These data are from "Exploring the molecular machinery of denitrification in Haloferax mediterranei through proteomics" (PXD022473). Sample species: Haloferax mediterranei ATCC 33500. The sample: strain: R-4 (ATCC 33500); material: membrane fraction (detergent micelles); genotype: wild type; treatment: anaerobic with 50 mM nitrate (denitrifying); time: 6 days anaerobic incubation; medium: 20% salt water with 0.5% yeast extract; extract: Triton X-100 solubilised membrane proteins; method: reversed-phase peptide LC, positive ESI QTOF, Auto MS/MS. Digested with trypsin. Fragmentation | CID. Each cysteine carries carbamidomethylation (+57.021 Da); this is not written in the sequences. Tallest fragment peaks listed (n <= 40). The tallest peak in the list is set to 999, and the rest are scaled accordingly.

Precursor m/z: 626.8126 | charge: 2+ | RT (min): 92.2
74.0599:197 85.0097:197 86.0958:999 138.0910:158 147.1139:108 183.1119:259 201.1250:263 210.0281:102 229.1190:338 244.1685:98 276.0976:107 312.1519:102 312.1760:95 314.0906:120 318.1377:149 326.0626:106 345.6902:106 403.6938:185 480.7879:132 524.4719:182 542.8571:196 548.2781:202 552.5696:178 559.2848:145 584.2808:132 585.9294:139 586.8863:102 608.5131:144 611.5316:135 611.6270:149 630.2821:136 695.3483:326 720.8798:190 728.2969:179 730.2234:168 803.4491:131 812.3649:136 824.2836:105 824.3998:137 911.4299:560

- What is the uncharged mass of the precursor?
  Result 1251.611 Da; calc: (m/z − 1.00728) × 2.

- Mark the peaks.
  548.2781 is y4 | 695.3483 is y5 | 824.3998 is y6 | 911.4299 is y7 | 229.1190 is b2 | 403.6938 is y6-H2O++ | 201.1250 is a2 | 86.0958 is imm L/I

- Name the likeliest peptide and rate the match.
  DLLSEFPEFR, firm

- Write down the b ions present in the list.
  b2.

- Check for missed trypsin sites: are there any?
  Missed sites: 0.